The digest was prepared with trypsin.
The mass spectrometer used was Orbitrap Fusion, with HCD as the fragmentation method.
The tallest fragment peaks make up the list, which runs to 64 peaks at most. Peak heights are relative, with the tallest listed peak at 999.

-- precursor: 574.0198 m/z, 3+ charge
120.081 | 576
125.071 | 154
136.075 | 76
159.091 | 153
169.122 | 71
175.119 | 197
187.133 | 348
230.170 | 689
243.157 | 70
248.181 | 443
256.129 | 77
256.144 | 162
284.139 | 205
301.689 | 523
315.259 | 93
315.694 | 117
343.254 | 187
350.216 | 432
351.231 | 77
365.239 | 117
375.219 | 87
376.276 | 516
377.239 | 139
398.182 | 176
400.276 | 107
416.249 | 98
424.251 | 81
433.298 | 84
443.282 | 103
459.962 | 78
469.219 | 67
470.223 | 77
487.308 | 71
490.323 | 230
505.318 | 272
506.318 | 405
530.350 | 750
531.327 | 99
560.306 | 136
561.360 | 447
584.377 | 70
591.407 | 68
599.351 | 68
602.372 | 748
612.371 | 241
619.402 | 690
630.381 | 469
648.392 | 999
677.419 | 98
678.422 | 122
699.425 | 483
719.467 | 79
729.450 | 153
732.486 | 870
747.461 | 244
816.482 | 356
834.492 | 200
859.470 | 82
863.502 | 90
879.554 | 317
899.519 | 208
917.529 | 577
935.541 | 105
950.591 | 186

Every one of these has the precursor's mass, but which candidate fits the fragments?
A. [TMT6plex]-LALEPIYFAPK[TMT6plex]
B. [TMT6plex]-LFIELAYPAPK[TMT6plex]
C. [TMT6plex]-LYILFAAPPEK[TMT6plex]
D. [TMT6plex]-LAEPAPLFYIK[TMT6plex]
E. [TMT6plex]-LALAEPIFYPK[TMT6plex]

C
Count the b and y ions that match: 2 for A, 3 for B, 12 for C, 3 for D and 2 for E.

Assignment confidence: 99%
Annotation:
- 376.276: y_1
- 505.318: y_2
- 602.372: y_3
- 301.689: y_3²⁺
- 699.425: y_4
- 350.216: y_4²⁺
- 343.254: b_1
- 506.318: b_2
- 619.402: b_3
- 732.486: b_4
- 879.554: b_5
- 950.591: b_6
- 487.308: y_2-H2O
- 315.259: a_1
- 591.407: a_3
- 120.081: imm(F)
- 136.075: imm(Y)
- 230.170: intact tag